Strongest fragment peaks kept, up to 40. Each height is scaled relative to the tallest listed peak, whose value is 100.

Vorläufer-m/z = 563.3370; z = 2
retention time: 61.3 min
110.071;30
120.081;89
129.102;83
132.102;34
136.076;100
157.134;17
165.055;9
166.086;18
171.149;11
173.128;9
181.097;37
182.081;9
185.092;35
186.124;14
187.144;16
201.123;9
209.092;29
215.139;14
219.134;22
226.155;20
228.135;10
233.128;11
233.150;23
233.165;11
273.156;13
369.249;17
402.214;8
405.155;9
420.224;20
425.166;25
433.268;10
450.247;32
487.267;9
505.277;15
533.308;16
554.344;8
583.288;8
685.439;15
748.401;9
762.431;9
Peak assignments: Imm-F (120.08) | y1 (132.10) | a2 (181.10) | b2 (209.09) | y2-18 (215.14) | y2 (233.15) | b5-18 (487.27) | b5 (505.28) | internal PKAKFL (685.44) | b7-18 (762.43)
Peptide: [Gln->pyro-Glu]-QPPKAKFLTL
Confidence: 0.90
Lower-ranked matches: none
Elemental formula: C55H88N12O13
Monoisotopic mass: 1124.6594 Da
Error: +0.1 ppm
Bond coverage: 4 of 9
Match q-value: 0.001
Protein match: Band 4.1-like protein 2 (EPB41L2, O43491)
Species: Homo sapiens
Stretches of unproven order: Q1-P2, P3-A5, K6-L8

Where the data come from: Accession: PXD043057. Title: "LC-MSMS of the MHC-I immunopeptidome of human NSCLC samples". organism=Homo sapiens. Sample details: material: lung tumor tissue; clinical group: non-small cell lung carcinoma; extract: MHC class I immunoprecipitation (W6/32), eluted peptides. The peptides were analyzed without enzymatic digestion. Measurements were performed with orbitrap as the instrument.